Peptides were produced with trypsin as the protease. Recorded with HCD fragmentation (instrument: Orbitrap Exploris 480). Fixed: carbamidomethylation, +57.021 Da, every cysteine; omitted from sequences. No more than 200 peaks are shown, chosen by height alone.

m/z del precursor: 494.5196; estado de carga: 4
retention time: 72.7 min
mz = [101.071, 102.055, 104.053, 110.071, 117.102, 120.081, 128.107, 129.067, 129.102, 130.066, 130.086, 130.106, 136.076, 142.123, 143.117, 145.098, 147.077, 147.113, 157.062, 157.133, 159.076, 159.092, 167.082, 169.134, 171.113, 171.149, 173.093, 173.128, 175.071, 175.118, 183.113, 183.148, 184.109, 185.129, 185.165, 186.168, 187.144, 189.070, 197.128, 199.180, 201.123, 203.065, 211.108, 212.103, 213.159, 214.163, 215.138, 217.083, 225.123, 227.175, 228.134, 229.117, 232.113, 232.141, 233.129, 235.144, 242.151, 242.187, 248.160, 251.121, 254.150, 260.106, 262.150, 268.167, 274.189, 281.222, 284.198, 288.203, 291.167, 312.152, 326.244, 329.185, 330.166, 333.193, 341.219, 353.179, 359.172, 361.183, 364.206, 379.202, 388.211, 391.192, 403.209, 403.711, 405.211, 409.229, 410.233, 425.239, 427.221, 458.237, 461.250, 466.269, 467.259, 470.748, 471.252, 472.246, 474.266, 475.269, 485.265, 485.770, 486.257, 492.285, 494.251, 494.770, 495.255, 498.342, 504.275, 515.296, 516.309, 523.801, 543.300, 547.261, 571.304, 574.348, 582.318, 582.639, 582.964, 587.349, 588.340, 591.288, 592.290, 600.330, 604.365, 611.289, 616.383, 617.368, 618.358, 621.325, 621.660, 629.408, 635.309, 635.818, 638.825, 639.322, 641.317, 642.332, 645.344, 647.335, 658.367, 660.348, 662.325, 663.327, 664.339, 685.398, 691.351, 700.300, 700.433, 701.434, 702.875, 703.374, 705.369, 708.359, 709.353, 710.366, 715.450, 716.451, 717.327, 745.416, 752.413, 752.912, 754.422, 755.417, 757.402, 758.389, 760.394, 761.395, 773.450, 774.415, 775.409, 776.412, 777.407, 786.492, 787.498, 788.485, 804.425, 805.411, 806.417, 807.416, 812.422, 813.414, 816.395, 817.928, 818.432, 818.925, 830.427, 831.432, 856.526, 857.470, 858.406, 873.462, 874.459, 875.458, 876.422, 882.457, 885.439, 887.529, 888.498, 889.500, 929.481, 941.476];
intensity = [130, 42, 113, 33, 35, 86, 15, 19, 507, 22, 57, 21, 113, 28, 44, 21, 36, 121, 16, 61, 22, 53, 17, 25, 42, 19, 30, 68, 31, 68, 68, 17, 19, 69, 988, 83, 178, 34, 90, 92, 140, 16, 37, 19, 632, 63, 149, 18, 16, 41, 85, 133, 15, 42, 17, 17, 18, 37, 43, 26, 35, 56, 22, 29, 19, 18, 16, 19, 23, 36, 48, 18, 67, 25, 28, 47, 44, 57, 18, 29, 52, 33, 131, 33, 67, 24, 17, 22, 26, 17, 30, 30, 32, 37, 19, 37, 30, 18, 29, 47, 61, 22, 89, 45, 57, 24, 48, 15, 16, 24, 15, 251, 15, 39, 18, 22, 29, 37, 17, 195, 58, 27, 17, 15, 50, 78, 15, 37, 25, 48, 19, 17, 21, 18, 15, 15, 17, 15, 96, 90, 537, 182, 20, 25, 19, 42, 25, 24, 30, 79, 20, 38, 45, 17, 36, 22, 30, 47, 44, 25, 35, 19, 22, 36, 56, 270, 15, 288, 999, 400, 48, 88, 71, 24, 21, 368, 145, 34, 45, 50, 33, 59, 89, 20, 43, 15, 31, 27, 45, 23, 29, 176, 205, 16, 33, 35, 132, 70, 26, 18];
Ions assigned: 147.113 [y1], 248.160 [y2], 379.202 [y3], 492.285 [y4], 621.325 [y5], 708.359 [y6], 805.411 [y7], 403.209 [y7++], 467.259 [y8++], 523.801 [y9++], 638.825 [y11++], 702.875 [y12++], 752.413 [y13++], 817.928 [y14++], 213.159 [b2], 341.219 [b3], 929.481 [b8], 129.102 [y1-H2O], 130.086 [y1-NH3], 185.165 [a2], 359.172 [internal VQM], 427.221 [internal PSEI], 101.071 [imm. Q], 102.055 [imm. E], 104.053 [imm. M], 130.106 [y1-H2O isotope], 186.168 [a2 isotope], 214.163 [b2 isotope], 403.711 [y7++ isotope], 639.322 [y11++ isotope], 752.912 [y13++ isotope], 806.417 [y7 isotope], 807.416 [y7 2nd isotope], 818.432 [y14++ isotope]
Candidate peptides:
* IVQMVKDDLKPSEIMTK [firm, 99%]
Modified residues: none | Precursor error: -1.9 ppm | Matched intensity: 30% | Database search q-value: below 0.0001 | Precursor neutral mass: 1974.049 Da
Apparently also in the isolation window: IDTLWEGR, charge 2, m/z 495.26; its peaks: 175.118 [y1], 229.117 [b2], 232.141 [y2], 330.166 [b3], 361.183 [y3], 547.261 [y4], 660.348 [y5], 761.395 [y6], 876.422 [y7]